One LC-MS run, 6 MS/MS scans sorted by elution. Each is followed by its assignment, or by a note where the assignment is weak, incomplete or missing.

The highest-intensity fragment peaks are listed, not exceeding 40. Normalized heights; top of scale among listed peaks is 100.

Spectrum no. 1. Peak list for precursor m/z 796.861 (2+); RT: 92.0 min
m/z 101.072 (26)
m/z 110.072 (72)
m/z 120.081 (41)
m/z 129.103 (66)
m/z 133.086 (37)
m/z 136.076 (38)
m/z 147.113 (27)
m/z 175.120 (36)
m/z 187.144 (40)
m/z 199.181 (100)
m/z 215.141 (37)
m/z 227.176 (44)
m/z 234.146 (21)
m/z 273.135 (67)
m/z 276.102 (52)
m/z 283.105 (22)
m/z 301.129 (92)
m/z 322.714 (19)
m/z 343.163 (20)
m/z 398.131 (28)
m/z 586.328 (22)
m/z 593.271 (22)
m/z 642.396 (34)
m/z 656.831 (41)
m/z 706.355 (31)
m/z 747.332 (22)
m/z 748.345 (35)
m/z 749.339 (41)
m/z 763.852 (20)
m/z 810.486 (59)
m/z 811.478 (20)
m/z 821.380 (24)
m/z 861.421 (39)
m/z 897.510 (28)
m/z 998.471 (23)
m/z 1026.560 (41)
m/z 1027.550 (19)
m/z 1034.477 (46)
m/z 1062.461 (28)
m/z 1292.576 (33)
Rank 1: HYSGNNVDLGTAC[Carbamidomethyl]GK (90%)
Modifications: carbamidomethylation on C13 | Formula: C65H101N21O24S | Protein's organism: Marchantia polymorpha
Peak annotations: {"b2": 301.129, "H immonium": 110.072, "a2": 273.135, "y1-H2O": 129.103, "Y immonium": 136.076, "y7": 706.355, "y1": 147.113, "y8": 821.380, "y6": 593.271}

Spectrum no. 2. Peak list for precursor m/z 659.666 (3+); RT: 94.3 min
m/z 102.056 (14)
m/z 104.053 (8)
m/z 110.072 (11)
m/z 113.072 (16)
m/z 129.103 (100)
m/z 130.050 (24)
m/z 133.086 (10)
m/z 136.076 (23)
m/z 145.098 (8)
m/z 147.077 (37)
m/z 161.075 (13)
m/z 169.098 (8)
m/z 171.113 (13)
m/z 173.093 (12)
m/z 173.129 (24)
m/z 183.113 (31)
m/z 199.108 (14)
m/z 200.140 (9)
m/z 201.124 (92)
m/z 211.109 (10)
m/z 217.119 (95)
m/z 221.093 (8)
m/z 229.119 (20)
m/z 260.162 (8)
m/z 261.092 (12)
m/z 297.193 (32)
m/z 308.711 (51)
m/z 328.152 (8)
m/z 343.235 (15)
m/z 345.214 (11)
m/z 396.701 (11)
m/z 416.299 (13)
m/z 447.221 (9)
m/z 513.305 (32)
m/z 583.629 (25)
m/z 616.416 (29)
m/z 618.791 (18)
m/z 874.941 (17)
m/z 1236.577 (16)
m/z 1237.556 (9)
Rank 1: EVPTEVVHETVEDPAKPT (60%)
Peak annotations: {"y2": 217.119, "a2": 201.124, "y5": 513.305, "int(PAK)": 297.193, "y16³⁺": 583.629, "b2": 229.119, "y16²⁺": 874.941, "a1": 102.056, "y2-H2O": 199.108, "H immonium": 110.072, "y3": 345.214, "b2-H2O": 211.109, "int(PTE)": 328.152}

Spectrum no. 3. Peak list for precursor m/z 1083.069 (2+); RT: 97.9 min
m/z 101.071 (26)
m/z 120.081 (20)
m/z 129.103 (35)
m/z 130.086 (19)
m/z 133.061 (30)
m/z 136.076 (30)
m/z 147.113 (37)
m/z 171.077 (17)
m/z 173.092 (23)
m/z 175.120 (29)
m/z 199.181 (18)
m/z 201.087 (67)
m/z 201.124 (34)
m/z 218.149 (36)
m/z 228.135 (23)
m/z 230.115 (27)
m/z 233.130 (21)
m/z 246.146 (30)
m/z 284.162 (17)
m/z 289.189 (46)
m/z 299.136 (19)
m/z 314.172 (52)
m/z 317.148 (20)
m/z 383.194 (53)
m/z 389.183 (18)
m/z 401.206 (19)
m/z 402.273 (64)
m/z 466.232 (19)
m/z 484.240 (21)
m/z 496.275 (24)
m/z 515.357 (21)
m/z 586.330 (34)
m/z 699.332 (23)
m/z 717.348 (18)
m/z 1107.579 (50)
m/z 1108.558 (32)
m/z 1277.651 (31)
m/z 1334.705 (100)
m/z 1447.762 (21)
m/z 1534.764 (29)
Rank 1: AEISTQSIGGLSENDFILAAK isolated at M+1 (90%)
Modifications: none | Formula: C94H154N24O34 | Protein's organism: Marchantia polymorpha
Peak annotations: {"y13": 1334.705, "b2": 201.087, "y4": 402.273, "b4-H2O": 383.194, "b3": 314.172, "y10": 1107.579, "y3": 289.189, "y1": 147.113, "y2": 218.149, "y1-H2O": 129.103, "y2-NH3": 201.124, "y12": 1277.651, "int(TQ)": 230.115, "Q immonium": 101.071, "a2": 173.092, "b7-H2O": 699.332, "int(IGG)": 228.135, "b5-H2O": 484.240, "y5": 515.357, "y14": 1447.762, "F immonium": 120.081, "int(STQ)": 317.148, "int(STQ-H2O)": 299.136, "b4": 401.206, "y1-NH3": 130.086, "b7": 717.348}

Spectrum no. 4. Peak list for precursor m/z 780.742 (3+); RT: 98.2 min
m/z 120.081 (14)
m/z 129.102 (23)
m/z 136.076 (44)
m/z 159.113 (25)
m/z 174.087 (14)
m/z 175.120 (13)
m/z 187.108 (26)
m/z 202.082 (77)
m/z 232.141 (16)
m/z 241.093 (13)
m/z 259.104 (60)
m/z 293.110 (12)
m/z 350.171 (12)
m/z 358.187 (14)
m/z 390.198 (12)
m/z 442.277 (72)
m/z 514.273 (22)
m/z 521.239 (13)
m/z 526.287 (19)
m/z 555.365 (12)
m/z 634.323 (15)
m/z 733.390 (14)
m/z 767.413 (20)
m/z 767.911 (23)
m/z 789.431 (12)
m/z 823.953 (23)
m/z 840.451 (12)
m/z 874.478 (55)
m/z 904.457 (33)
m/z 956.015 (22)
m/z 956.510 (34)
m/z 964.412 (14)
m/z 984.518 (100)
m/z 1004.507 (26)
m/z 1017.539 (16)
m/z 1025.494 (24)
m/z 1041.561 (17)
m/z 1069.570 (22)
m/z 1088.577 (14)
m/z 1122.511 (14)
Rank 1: NSGLGYTIIRPGPLQEEPGGQR isolated at M+1 (90%)
Modifications: none | Formula: C101H163N31O33
Peak annotations: {"y18²⁺": 984.518, "b2": 202.082, "b3": 259.104, "y16²⁺": 874.478, "Y immonium": 136.076, "y17²⁺ iso1": 956.510, "y15²⁺": 823.953, "y14²⁺ iso1": 767.911, "y5": 514.273, "y20²⁺": 1069.570, "y17²⁺": 956.015, "y14²⁺": 767.413, "a2": 174.087, "b3-H2O": 241.093, "y1": 175.120}

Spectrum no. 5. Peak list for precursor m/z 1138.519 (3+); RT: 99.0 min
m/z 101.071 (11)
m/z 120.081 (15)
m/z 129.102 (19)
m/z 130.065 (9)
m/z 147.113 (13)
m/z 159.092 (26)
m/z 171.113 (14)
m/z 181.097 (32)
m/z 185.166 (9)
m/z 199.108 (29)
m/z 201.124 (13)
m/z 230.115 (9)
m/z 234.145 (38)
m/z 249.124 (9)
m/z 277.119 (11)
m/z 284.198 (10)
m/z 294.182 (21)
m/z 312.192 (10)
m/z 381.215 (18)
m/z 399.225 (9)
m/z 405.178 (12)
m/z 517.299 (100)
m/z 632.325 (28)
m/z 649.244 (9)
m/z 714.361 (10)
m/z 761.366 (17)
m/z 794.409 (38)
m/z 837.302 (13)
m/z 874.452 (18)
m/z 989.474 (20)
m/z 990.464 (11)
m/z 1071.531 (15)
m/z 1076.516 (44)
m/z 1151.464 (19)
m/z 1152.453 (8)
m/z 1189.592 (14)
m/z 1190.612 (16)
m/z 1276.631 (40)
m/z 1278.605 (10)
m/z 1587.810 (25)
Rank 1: FEQEDGMSNLWEETGAPTISLSDLEDPSVSK isolated at M+2 (75%); else FEQEDGMSN[Deamidated]LWEETGAPTISLSDLEDPSVSK isolated at M+1 (20%)
The 1 Da shift has two readings: isotope or deamidation.
Protein's organism: Marchantia polymorpha
Peak annotations (top candidate): {"y5": 517.299, "y10": 1076.516, "y12": 1276.631, "y15²⁺": 794.409, "y2": 234.145, "int(PT-H2O)": 181.097, "int(PT)": 199.108, "y6": 632.325, "W immonium": 159.092, "y15": 1587.810, "int(PTI-H2O)": 294.182, "y9": 989.474, "y1-H2O": 129.102, "b10": 1151.464, "y8": 874.452, "y7": 761.366, "F immonium": 120.081, "int(PT-CO)": 171.113, "y11": 1189.592, "b7": 837.302, "y1": 147.113, "int(IS)": 201.124, "b3": 405.178, "b2": 277.119, "Q immonium": 101.071, "int(PTI)": 312.192, "b5": 649.244, "int(PTIS)": 399.225, "a2": 249.124, "int(TGA)": 230.115}

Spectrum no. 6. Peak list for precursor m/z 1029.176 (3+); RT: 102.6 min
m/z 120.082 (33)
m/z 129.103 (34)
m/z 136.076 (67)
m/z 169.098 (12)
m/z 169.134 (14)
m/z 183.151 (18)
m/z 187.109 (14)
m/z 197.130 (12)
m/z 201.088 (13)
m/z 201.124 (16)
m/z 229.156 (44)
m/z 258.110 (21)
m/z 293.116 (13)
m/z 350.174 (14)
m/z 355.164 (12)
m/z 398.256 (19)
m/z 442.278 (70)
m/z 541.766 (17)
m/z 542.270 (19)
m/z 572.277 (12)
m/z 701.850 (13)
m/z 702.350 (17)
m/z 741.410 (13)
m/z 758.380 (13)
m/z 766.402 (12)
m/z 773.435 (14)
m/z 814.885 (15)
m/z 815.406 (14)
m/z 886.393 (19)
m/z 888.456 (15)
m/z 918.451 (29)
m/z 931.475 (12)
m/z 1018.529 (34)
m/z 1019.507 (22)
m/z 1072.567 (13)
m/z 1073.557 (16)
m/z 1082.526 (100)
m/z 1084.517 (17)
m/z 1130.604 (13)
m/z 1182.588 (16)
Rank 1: IKEEQGFVAEAAELMQEVPVETFGAM[Oxidation]SK isolated at M+1 (55%)
Peak annotations: {"y10": 1082.526, "y1-H2O": 129.103, "F immonium": 120.082, "y8": 886.393, "y10²⁺ iso1": 542.270, "y10²⁺": 541.766, "b13²⁺ iso1": 702.350, "b7-NH3": 815.406, "b14²⁺": 758.380, "b13²⁺": 701.850, "b8": 931.475}

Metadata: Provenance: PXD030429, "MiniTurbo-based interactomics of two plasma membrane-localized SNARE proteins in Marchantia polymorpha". The specimen is from Marchantia polymorpha. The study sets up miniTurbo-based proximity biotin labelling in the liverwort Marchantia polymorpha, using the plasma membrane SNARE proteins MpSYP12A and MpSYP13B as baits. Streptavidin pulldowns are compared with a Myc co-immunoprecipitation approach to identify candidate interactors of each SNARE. Proteins were subjected to digestion with trypsin. The instrument was Q Exactive, and the fragmentation method was HCD.